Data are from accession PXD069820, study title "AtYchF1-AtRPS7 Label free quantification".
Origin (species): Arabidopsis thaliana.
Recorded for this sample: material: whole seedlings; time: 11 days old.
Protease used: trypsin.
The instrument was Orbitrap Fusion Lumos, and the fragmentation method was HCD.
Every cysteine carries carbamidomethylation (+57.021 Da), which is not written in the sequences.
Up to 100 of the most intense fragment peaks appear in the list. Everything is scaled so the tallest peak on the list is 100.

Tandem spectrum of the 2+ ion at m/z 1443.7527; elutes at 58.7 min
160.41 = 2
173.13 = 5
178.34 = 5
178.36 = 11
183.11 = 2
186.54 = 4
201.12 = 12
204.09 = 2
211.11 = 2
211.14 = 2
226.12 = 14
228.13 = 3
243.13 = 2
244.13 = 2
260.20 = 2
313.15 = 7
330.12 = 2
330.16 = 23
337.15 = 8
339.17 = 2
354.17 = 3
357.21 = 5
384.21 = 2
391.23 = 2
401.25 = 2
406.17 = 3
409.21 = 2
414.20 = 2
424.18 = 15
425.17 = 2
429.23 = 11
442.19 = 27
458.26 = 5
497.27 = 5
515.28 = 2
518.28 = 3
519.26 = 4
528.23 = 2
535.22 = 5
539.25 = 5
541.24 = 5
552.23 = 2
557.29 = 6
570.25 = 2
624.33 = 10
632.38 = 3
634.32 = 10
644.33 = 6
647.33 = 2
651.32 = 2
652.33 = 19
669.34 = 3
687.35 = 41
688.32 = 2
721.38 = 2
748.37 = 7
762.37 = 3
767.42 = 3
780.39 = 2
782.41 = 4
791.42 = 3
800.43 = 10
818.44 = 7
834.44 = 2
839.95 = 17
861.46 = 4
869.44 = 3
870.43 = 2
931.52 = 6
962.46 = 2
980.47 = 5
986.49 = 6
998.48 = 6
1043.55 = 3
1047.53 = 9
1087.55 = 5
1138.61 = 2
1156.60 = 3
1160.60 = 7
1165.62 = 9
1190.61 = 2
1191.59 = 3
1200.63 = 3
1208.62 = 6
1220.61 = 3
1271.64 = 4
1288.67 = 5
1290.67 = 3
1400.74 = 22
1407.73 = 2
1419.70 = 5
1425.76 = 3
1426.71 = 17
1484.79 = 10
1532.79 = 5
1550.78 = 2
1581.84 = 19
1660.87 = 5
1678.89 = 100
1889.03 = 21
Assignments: 173.13 [a2] | 183.11 [b2-H2O] | 201.12 [b2] | 211.14 [int(PL)] | 226.12 [int(QP)] | 228.13 [int(VQ)] | 243.13 [int(LE)] | 260.20 [y2] | 313.15 [int(PQS)] | 330.16 [b3] | 354.17 [int(QPQ)] | 391.23 [int(PPPV)] | 429.23 [b4] | 442.19 [int(PQSE)] | 518.28 [y4] | 539.25 [int(PQSEP)] | 557.29 [b5] | 624.33 [int(PVQLGE)] | 632.38 [int(PPPVQL)] | 647.33 [y5] | 652.33 [int(PQSEPL)] | 748.37 [y6] | 782.41 [b7] | 791.42 [y14^2+] | 839.95 [y15^2+] | 861.46 [y7] | 869.44 [b8] | 980.47 [b9-H2O] | 998.48 [b9] | 1047.53 [y9] | 1156.60 [y21-H2O^2+] | 1160.60 [y10] | 1165.62 [y21^2+] | 1190.61 [b11-H2O] | 1191.59 [b11-NH3] | 1208.62 [b11] | 1271.64 [y11-NH3] | 1288.67 [y11] | 1484.79 [y13] | 1581.84 [y14] | 1660.87 [y15-H2O] | 1678.89 [y15] | 1889.03 [y17]
First choice: SLEVQPQSEPLPPPVQLGEITEEELK
Probability correct: 0.99
Not ruled out: none found
Mods: none
Formula: C128H208N30O45
Theoretical neutral mass: 2885.4910 Da
Order taken from the database: S1-L2, P6-Q7, P10-L11, P14-V15, G18-E19, L25-K26